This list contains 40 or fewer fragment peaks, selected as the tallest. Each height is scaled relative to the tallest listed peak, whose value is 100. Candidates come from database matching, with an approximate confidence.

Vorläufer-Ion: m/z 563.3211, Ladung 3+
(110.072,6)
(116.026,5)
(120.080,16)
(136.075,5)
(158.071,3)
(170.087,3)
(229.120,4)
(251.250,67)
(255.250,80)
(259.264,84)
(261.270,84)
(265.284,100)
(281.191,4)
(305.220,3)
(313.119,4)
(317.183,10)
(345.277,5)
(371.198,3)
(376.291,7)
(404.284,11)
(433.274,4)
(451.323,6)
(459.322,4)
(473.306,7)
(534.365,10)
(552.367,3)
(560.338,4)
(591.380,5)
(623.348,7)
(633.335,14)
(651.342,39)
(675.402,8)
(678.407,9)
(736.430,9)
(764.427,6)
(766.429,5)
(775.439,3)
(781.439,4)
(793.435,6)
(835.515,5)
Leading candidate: [TMTpro]-VC[Carbamidomethyl]SLIDSGTK[TMTpro] (confidence 0.99)
Formula: C60[13C]14H128N14[15N]4O23S
Theoretical neutral mass: 1686.9472 Da
Precursor error: -3.4 ppm
Matched intensity: 20%
Bond coverage: 5 of 9
Measured neutral mass: 1686.941 Da
Order taken from the database: C2-S3, I5-G8
Labelled peaks:
651.34 → b3
633.34 → b3-H2O
404.28 → b1
534.37 → y2-H2O
736.43 → a4
678.41 → y4-H2O
623.35 → a3
376.29 → a1
764.43 → b4
451.32 → y1
793.44 → y5-H2O
591.38 → y3-H2O
552.37 → y2

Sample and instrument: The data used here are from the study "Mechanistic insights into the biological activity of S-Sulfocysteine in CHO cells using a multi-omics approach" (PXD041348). The sample comes from Cricetulus griseus. Experimental condition: run type: fraction series; strain: CHO-K1 GS; material: cells; extract: tryptic peptides, high pH reversed-phase fraction; fraction: fraction 3. Proteolysis was carried out with trypsin. Instrument of acquisition: timsTOF Pro.